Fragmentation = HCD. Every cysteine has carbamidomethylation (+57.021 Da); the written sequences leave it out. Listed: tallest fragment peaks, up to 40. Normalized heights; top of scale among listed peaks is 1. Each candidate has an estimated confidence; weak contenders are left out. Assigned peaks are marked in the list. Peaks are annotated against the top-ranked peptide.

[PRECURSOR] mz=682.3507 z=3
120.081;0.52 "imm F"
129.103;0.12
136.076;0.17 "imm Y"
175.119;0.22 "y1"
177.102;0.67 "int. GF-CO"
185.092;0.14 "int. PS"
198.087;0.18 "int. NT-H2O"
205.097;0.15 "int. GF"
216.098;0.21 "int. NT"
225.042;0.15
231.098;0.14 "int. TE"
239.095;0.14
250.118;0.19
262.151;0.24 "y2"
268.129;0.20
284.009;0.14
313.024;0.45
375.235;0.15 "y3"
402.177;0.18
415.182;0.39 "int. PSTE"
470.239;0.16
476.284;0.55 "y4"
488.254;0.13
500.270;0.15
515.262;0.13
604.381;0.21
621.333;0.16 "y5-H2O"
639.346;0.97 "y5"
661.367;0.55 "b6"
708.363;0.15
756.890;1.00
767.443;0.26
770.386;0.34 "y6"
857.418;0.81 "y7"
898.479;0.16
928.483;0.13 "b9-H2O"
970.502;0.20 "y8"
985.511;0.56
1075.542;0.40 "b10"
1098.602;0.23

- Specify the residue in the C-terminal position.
  R, that is, arginine.

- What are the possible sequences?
  KGFNTLPSTEISMYTLSR [0.99]

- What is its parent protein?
  Voltage-dependent calcium channel gamma-2 subunit (CACNG2, Q9Y698), residues 258 to 275.